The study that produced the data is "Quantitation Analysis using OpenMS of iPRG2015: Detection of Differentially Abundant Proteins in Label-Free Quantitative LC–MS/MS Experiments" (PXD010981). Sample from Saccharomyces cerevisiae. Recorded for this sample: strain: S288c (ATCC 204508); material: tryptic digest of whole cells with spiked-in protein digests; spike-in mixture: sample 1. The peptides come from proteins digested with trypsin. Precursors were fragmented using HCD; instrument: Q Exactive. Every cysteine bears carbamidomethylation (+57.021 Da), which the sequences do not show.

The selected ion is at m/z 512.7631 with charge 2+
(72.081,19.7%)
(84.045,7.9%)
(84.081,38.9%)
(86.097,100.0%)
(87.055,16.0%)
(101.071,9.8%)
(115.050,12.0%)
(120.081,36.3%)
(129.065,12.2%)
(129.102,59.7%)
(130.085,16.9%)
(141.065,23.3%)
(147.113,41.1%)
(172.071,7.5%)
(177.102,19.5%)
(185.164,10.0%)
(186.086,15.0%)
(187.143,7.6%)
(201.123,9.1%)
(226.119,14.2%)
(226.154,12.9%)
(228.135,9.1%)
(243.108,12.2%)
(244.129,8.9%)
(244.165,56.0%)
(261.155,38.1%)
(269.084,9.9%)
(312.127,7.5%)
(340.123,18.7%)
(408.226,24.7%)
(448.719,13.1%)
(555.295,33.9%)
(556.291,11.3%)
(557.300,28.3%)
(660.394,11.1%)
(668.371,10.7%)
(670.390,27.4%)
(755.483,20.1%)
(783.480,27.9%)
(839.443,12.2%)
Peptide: GGAGNIFFNK
Confidence in the match: secure
Calculated monoisotopic mass: 1023.5138 Da
Mass error: -2.1 ppm
Intensity explained: 61%
Bond coverage: 8 of 9
Species: Saccharomyces cerevisiae
Observed mass: 1023.512 Da
Stretches of unproven order: none
Assigned peaks:
147.11 y1
261.16 y2
408.23 y3
555.30 y4
668.37 y5
839.44 y7
115.05 b2
186.09 b3
243.11 b4
129.10 y1-H2O
130.09 y1-NH3
244.13 y2-NH3
340.12 b5-NH3
87.06 a2
101.07 GA-CO internal
129.07 GA internal
172.07 GN internal
228.14 NI internal
84.08 imm(K-NH3)
86.10 imm(L/I)
120.08 imm(F)